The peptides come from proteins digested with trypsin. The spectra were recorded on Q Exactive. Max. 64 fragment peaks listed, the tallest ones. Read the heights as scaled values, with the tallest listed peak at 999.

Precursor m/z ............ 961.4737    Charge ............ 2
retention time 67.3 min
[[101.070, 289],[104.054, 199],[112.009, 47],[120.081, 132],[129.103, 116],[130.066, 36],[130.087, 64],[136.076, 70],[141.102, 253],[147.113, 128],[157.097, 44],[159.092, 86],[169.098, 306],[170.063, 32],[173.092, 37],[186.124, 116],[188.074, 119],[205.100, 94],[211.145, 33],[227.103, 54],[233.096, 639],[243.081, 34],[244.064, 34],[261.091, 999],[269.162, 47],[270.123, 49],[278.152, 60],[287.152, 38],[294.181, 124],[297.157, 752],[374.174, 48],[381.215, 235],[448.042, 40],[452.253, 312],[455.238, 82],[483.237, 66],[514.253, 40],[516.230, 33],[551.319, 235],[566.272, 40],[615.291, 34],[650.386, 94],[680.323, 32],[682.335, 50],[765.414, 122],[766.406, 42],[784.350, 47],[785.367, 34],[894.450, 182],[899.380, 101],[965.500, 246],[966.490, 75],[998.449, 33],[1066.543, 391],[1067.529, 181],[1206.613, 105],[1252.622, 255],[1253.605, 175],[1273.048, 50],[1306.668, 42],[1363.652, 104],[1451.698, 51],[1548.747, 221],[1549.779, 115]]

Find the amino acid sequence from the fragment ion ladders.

Precursor m/z 961.4737 at 2+ works out to 1920.933 Da neutral mass.

In the y series, reading runs from the C-terminus and begins at water plus a proton (19.018):
y1 147.113: +128.095 = K
y2 294.181: +147.068 = F
y3 381.215: +87.034 = S
y4 452.253: +71.038 = A
y5 551.319: +99.066 = V
y6 650.386: +99.067 = V
y7 765.414: +115.028 = D
y8 894.450: +129.036 = E
y9 965.500: +71.050 = A
y10 1066.543: +101.043 = T
y11 1252.622: +186.079 = W
Last y ion to whole peptide (MH+): 669.32 = a gap of unknown composition

b series, read from the N-terminus, beginning at a proton (1.007):
b2 261.091: +260.084 = a mass that would fit E + M
b3 374.174: +113.083 = L/I

Given the precursor mass, the b ion at 374.174 and the y ion at 1252.622 break bonds that are 296.15 apart: a gap of unknown composition

These steps get as far as (260.084 Da)L(296.15 Da)WTAEDVVASFK, leaving the gaps open. I and L are not distinguished.

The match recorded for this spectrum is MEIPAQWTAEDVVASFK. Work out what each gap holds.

- ME: calculated 260.083, observed 260.084
- PAQ: calculated 296.148, observed 296.15
Total: 1920.929 Da calculated, 1920.933 Da from the precursor.

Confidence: confident
Fragment ions: 147.113: y1 +K, 294.181: y2 +F, 381.215: y3 +S, 452.253: y4 +A, 551.319: y5 +V, 650.386: y6 +V, 765.414: y7 +D, 894.450: y8 +E, 965.500: y9 +A, 1066.543: y10 +T, 1252.622: y11 +W, 261.091: b2 +ME, 374.174: b3 +I, 129.103: y1-H2O, 130.087: y1-NH3, 1363.652: y12-NH3, 682.335: y12-NH3^2, 243.081: b2-H2O, 233.096: a2, 141.102: internal PA-CO, 169.098: internal PA, 173.092: internal TA, 211.145: internal IP, 297.157: internal PAQ, 483.237: internal PAQW, 101.070: Imm-Q, 104.054: Imm-M, 120.081: Imm-F, 159.092: Imm-W